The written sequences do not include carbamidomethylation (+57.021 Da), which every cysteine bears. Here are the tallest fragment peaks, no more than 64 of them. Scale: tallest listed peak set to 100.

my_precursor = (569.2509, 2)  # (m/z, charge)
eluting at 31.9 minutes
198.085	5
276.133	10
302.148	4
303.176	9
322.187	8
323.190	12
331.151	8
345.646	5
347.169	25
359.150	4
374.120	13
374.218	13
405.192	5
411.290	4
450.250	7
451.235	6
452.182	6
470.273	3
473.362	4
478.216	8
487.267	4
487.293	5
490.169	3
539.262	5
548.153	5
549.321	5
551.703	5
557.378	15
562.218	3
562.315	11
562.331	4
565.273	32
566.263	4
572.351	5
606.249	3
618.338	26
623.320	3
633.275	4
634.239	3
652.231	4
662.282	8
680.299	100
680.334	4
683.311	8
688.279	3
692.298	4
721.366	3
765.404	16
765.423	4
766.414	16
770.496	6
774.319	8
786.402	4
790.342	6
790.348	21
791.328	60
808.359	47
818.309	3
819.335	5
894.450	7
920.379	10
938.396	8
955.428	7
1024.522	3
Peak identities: 276.133 -> FQ internal | 302.148 -> a3 | 322.187 -> y2 | 347.169 -> AFQ internal | 450.250 -> y3 | 478.216 -> y7^2 | 565.273 -> y4 | 680.299 -> y5 | 790.348 -> y6-18 | 791.328 -> y6-17 | 808.359 -> y6 | 938.396 -> y7-17 | 955.428 -> y7
Putative peptide: [Gln->pyro-Glu]-QAFQDDQFR
Estimated confidence: high
Other candidates: none found
Mods: cyclisation to pyroglutamate on the N-terminus | Bonds covered: 6 of 8 | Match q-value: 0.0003 | Protein match: Threonine synthase (CCNA_03510, A0A0H3CCG0) | Organism: Caulobacter vibrioides | Observed mass: 1136.487 Da | Order not shown by the fragments: Q1-A2, F8-R9
Probably mixed in: DEEFMLAQR/2 at m/z 569.76, with 303.176 -> y2 | 374.120 -> b3 | 374.218 -> y3 | 618.338 -> y5 | 652.231 -> b5 | 765.404 -> y6 | 894.450 -> y7

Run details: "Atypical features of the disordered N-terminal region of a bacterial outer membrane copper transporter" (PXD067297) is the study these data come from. organism=Caulobacter vibrioides NA1000. Proteins were subjected to digestion with trypsin. Spectrometer: timsTOF Pro.